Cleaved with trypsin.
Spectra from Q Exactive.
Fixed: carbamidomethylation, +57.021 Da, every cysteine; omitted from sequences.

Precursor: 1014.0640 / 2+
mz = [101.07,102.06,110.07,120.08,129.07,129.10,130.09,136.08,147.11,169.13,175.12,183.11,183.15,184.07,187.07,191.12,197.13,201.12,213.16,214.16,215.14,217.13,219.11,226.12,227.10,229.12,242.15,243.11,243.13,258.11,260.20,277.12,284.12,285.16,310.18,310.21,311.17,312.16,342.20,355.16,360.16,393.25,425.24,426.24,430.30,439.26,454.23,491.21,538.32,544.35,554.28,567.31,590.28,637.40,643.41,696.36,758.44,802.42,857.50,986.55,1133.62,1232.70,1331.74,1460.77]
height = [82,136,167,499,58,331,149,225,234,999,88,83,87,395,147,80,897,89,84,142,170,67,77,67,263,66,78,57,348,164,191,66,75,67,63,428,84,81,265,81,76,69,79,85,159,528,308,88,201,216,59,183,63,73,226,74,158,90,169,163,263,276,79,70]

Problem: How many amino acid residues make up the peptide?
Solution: 19 residues in total.

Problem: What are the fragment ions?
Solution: 147.11 y1, 260.20 y2, 430.30 y4, 544.35 y5, 643.41 y6, 758.44 y7, 857.50 y8, 986.55 y9, 1133.62 y10, 1232.70 y11, 1331.74 y12, 129.07 b2, 258.11 b3, 355.16 b4, 454.23 b5, 567.31 b6, 696.36 b7, 129.10 y1-18, 130.09 y1-17, 101.07 a2, 284.12 int(GEP), 285.16 int(NGI), 310.21 int(PVL), 342.20 int(VLE), 439.26 int(EPVL), 491.21 int(FEVD), 538.32 int(PVLEV), 637.40 int(PVLEVV), 102.06 immonium E, 120.08 immonium F

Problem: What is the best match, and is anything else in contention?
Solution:
1. AGEPVLEVVFEVDVNGILK 90%

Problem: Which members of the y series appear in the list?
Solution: y1, y2, y4, y5, y6, y7, y8, y9, y10, y11 and y12.

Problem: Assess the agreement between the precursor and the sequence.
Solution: Against the calculated m/z of 1014.0566, the error is +7.3 ppm.

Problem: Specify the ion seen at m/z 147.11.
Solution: The ion y1 gives the peak at m/z 147.11; it corresponds to the last residue (K), charge 1+.